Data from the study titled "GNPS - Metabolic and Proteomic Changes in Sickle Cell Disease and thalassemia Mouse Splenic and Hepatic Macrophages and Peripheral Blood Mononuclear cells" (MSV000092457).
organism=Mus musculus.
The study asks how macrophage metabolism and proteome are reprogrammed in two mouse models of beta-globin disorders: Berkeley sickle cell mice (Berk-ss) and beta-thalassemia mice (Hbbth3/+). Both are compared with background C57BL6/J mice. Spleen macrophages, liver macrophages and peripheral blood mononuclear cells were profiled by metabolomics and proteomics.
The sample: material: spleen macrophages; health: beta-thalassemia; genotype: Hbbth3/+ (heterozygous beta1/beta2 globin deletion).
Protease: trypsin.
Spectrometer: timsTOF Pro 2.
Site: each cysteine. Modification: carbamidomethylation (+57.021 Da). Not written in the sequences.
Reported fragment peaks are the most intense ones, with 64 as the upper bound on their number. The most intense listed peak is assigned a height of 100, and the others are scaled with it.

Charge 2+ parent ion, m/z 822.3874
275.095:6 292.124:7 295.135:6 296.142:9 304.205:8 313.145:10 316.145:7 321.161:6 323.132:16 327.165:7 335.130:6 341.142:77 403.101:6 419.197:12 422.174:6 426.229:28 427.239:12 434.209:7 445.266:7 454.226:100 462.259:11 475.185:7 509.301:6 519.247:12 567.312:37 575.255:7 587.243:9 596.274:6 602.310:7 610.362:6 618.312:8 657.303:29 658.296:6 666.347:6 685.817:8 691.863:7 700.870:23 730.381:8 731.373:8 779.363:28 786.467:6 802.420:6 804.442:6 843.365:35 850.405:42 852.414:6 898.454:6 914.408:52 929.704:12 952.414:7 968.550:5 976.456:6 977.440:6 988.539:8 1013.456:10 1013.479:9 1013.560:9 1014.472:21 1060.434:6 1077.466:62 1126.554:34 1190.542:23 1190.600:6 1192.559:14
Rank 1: (pyro)-QASALLYAGESM(ox)FTR
Certainty: probable
PTMs: cyclisation to pyroglutamate on the N-terminus and oxidation on M12 | Measured neutral mass: 1642.760 Da | Order not fixed by the main ion series: Q1-A4, G9-E10, S11-R15
Annotation: 323.132 -> b4-H2O; 341.142 -> b4; 454.226 -> b5; 567.312 -> b6; 657.303 -> y5; 730.381 -> b7; 779.363 -> y7-CH4SO; 843.365 -> y7; 850.405 -> y8-CH4SO; 914.408 -> y8; 1060.434 -> y9-NH3; 1077.466 -> y9; 1126.554 -> y10-CH4SO; 1190.542 -> y10